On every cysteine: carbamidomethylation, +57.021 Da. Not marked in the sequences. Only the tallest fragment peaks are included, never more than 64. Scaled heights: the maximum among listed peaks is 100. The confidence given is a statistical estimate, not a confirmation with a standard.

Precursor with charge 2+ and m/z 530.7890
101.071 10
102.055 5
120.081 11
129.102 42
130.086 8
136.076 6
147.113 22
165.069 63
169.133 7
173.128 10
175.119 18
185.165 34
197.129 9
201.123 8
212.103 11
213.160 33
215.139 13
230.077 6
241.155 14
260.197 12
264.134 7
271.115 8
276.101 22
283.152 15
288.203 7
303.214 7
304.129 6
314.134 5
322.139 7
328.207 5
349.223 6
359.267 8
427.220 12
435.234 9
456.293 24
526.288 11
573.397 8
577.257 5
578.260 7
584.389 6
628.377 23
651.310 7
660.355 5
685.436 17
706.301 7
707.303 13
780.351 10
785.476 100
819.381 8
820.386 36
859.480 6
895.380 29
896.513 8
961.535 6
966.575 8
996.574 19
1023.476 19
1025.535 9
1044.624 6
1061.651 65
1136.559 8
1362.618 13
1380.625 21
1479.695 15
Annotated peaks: [(147.113, "y1"), (260.197, "y2"), (359.267, "y3"), (573.397, "y5"), (785.476, "y7"), (276.101, "b2"), (129.102, "y1-H2O"), (130.086, "y1-NH3"), (896.513, "y8-NH3"), (212.103, "b2-CH4SO"), (101.071, "imm Q")]
Likeliest peptide: M[Oxidation]QPDTIVLK
Certainty: confident
Elemental formula: C46H81N11O15S
Bonds covered: 5 of 8
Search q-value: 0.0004
Observed mass: 1059.563 Da

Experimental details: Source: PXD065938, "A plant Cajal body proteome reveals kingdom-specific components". The sample originates from Nicotiana benthamiana. Sample conditions: material: leaf nuclear fractions and isolated Cajal bodies; extract: fluorescence-activated sorted nuclei and particles, crosslink reversed; method: label-free, Orbitrap Exploris 480, top20 HCD; pooled peak list. Digestion of the proteins employed trypsin. The software merged each recognised isotope cluster into one peak at charge 1.